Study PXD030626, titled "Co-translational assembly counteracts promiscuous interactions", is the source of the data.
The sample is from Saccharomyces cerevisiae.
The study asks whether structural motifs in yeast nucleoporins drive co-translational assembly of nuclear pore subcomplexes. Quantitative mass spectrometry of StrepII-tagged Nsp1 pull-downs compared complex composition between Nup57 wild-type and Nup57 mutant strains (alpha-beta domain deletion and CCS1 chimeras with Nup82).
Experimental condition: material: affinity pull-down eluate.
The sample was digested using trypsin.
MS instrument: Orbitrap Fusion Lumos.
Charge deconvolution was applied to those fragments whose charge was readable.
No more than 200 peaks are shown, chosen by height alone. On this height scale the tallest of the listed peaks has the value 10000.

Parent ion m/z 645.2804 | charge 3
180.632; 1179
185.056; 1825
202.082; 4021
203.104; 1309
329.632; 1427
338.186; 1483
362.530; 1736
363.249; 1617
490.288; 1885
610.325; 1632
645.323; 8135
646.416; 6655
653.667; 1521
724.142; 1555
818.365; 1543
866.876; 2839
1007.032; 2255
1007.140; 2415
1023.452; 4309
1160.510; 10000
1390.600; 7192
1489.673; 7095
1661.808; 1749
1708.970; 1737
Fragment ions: 185.056 [b2-17], 202.082 [b2], 490.288 [y4], 866.876 [y15^2], 1023.452 [y9], 1160.510 [y10], 1390.600 [y12], 1489.673 [y13]
Match: SNNEVTEHSDSEDLTEK
Confidence: 90%
Modified residues: none
Calculated monoisotopic mass: 1932.8185 Da
Mass error: +0.5 ppm
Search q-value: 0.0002
Observed mass: 1932.819 Da